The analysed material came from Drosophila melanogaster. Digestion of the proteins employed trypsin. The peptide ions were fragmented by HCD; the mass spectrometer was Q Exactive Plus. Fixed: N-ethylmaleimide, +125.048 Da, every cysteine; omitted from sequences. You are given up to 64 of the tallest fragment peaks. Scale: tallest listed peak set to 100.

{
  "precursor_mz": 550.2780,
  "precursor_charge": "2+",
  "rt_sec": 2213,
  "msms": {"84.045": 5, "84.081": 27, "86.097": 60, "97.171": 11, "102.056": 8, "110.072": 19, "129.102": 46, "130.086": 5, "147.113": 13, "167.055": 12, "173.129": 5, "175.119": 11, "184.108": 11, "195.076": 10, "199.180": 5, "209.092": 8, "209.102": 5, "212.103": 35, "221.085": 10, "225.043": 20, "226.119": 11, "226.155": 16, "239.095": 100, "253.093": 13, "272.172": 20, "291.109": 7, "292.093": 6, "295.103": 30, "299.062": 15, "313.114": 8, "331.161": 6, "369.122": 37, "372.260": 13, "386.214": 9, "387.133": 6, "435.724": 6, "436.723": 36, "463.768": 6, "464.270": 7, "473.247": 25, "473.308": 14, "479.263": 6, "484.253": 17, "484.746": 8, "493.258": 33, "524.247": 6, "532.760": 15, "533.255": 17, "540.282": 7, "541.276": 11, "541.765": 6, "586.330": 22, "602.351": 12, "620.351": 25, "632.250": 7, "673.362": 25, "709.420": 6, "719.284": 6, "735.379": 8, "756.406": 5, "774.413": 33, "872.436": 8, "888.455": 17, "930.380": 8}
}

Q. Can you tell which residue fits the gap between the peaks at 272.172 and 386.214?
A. A residue mass of 114.043, that of asparagine (N), matches the observed gap of 114.042.

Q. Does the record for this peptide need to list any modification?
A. The answer is no.

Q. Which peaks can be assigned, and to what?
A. y1 175.119 | y2 272.172 | y3 386.214 | y4 473.247 | y5 586.330 | y6 673.362 | y7 774.413 | y8 888.455 | y9²⁺ 493.258 | b2 212.103 | y7-H2O 756.406 | y8-H2O²⁺ 435.724 | y9-H2O²⁺ 484.253 | y9-NH3²⁺ 484.746 | b2-NH3 195.076 | a2 184.108 | p-H2O²⁺ 541.276 | p-NH3²⁺ 541.765 | immonium L/I 86.097

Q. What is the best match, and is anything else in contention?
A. NPNTSLSNPR
Chance of being right: 0.99
Lower-ranked matches: none
Apparently also in the isolation window: DKSEGDSPNIETPKK/3 at m/z 548.94, with y1 147.113 | b3 331.161 | y3 372.260 | y4 473.308 | y5 602.351 | b6 632.250 | b7 719.284 | b9 930.380